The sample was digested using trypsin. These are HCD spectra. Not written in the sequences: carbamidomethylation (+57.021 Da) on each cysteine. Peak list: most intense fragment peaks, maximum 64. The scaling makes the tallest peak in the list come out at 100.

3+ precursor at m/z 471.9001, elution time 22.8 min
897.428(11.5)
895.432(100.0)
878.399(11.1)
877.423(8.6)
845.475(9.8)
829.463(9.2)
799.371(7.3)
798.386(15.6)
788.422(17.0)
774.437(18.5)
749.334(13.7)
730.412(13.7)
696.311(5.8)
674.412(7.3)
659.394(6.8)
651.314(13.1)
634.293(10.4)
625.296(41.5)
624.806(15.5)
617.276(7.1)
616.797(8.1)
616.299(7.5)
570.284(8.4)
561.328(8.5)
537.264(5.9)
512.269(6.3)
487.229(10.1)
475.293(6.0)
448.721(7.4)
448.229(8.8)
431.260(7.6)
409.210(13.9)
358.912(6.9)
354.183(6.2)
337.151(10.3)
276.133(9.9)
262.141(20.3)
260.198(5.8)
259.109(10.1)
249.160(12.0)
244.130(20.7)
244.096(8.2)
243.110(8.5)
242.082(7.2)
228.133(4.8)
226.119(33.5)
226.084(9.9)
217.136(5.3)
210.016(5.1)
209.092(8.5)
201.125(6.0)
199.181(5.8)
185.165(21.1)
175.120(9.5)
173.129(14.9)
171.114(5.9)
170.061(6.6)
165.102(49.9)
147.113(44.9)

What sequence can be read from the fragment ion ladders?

The 3+ precursor ion, m/z 471.9001, has neutral mass 1412.678 Da.

The y series goes from the C-terminus, and its starting value is water plus a proton (19.018):
y1 147.113: +128.095 = K
y2 262.141: +115.028 = D
y3 409.210: +147.069 = F
y4 537.264: +128.054 = Q
y5 651.314: +114.050 = N
y6 798.386: +147.072 = F
y7 895.432: +97.046 = P
Remainder from the last y ion to MH+: 518.25 = a stretch of undetermined residues

The b series goes from the N-terminus, and its starting value is a proton (1.007):
b2 276.133: +275.126 = maybe F + Q, or K + M(+15.99); order not shown
b(n) 877.423: +601.290 = a stretch of undetermined residues

The complement of y 895.432 lies 243.13 from b 276.133: maybe D + K, or R + S; order not shown

Result: <275.126><243.13>PFNQFDK, incomplete where a mass is shown.

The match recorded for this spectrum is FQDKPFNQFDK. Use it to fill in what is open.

FQ accounts for the 275.126 gap (calc. 275.127).
DK accounts for the 243.13 gap (calc. 243.122).
Whole peptide: calculated 1412.672 Da, measured 1412.678.

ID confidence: 99%
Explained peaks: 147.113 -> y1, 262.141 -> y2, 409.210 -> y3, 537.264 -> y4, 651.314 -> y5, 798.386 -> y6, 895.432 -> y7, 512.269 -> y8²⁺, 276.133 -> b2, 877.423 -> b7, 634.293 -> b10²⁺, 244.130 -> y2-H2O, 878.399 -> y7-NH3, 624.806 -> y10-H2O²⁺, 259.109 -> b2-NH3, 625.296 -> b10-H2O²⁺, 243.110 -> int. NQ, 244.096 -> int. QD, 487.229 -> int. PFNQ